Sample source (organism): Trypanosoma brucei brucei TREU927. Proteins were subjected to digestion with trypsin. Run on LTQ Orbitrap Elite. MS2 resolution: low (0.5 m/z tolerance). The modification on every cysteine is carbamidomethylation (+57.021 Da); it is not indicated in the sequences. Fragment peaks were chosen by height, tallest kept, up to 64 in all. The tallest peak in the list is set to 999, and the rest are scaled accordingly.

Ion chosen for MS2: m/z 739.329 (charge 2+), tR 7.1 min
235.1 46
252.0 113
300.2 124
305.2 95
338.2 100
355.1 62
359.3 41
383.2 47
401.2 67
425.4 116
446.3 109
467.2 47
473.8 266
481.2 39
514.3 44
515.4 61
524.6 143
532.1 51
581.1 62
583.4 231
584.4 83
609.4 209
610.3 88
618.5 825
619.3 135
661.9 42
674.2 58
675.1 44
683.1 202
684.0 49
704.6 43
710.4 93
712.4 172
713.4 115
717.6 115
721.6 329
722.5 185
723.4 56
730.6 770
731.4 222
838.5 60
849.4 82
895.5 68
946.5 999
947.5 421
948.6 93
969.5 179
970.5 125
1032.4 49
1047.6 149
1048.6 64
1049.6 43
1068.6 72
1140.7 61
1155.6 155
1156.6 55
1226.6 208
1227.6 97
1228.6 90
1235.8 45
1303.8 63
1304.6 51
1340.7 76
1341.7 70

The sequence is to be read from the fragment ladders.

In neutral form, the 2+ precursor at m/z 739.329 has a mass of 1476.643 Da.

Reading the y ions from the C-terminus, with water plus a proton (19.018) as the start:
y2 338.2: +319.2 = possibly R + Y
y3 467.2: +129.0 = E
y5 710.4: +243.2 = possibly D + K/Q, or E + N, or G + W, or R + S
y6 838.5: +128.1 = K/Q
y7 969.5: +131.0 = M
y8 1068.6: +99.1 = V
y9 1155.6: +87.0 = S
y10 1226.6: +71.0 = A
y11 1340.7: +114.1 = N
Delta (MH+ - last y): 137.0 = H

Beginning at a proton (1.007), read the b ions from the N-terminus:
b2 252.0: +251.0 = possibly H + N
b? 1140.7: +888.7 = residues not identified by this step
b? 1303.8: +163.1 = Y
Subtracting water and the last b ion from MH+: 155.8 = R

The steps fix HNASVM(K/Q)[gap 243.2]EYR, where a mass stands for residues that they leave open.

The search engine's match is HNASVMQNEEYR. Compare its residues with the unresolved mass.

Gap 243.2 -> NE (243.086)
Calculated mass 1476.642 Da; observed 1476.643 Da.

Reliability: 99%
Peak annotations: y2 (338.2) | y3 (467.2) | y5 (710.4) | y6 (838.5) | y7 (969.5) | y8 (1068.6) | y9 (1155.6) | y10 (1226.6) | y11 (1340.7) | b2 (252.0) | b10 (1140.7) | b11 (1303.8) | b2-NH3 (235.1) | b3-H2O (305.2) | a5 (481.2) | precursor-H2O 2+ (730.6) | y7 isotope (970.5) | y9 isotope (1156.6) | y10 isotope (1227.6) | b11 isotope (1304.6) | y11 isotope (1341.7)